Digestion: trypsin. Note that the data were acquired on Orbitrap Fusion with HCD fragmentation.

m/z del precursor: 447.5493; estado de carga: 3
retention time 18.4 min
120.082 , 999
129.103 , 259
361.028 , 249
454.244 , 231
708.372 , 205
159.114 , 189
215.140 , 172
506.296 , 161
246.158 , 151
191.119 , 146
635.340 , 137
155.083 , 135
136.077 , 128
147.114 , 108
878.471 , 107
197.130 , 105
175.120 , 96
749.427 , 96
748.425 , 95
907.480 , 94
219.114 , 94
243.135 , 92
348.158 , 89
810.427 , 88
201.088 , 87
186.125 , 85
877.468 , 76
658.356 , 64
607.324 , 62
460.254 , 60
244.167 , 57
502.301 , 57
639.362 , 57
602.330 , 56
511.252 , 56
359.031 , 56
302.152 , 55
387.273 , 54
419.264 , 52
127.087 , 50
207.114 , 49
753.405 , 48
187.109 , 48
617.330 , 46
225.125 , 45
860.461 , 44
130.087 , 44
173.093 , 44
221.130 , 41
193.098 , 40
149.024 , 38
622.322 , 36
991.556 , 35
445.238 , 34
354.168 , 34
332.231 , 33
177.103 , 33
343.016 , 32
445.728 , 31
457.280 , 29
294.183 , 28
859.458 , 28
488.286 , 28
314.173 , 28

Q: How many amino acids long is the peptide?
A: It contains 12 residues.

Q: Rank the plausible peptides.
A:
1) FGDNPGNHDLVR (near certain, 99%)

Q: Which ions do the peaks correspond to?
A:
ion	m/z
immonium F	120.082
y1	175.120
a2	177.103
y3	387.273
y8-H2O++	445.238
y8-NH3++	445.728
y8++	454.244
y4	502.301
y5	639.362
y6	753.405
y7	810.427
y8	907.480

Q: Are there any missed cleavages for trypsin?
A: None were missed.

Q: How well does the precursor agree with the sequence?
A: The calculated m/z is 447.5496, so the error is -0.6 ppm.

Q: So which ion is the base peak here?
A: m/z 120.082 = immonium F; the immonium ion of phenylalanine.

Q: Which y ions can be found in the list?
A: y1, y3, y4, y5, y6, y7 and y8.